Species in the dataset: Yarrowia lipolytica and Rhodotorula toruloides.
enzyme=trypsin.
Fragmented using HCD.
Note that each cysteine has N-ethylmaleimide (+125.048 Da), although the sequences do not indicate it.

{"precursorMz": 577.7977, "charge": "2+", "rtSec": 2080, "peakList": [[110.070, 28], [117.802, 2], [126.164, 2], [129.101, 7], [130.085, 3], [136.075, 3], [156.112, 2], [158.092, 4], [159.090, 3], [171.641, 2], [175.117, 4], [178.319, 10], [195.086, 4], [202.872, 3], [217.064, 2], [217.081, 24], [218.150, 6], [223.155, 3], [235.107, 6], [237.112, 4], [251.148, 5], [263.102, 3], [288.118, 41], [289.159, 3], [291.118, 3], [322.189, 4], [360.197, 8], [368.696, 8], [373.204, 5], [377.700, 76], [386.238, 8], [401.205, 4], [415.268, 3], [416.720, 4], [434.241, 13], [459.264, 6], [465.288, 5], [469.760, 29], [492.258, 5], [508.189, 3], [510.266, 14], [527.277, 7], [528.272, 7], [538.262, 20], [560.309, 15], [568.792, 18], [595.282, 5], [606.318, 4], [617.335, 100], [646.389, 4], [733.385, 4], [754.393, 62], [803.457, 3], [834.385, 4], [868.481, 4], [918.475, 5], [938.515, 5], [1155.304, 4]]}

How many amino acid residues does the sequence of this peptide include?
The peptide has 12 residues.

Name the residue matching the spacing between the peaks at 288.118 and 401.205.
The spacing of 113.087 matches leucine or isoleucine (L/I), whose residue mass is 113.084.

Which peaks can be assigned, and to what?
y1 at 175.117; y3 at 289.159; y4 at 360.197; y5 at 459.264; y6 at 560.309; y7 at 617.335; y8 at 754.393; y8(2+) at 377.700; y9(2+) at 434.241; y10 at 938.515; y10(2+) at 469.760; y11(2+) at 527.277; b2 at 217.081; b3 at 288.118; b4 at 401.205; b5 at 538.262; b6 at 595.282; y1-NH3 at 158.092; y8-H2O(2+) at 368.696; a4 at 373.204; a5 at 510.266; precursor-H2O(2+) at 568.792; internal HG at 195.086; internal LH-CO at 223.155; internal LH at 251.148; Imm-H at 110.070

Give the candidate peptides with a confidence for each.
TDALHGTVAGGR, probability 0.99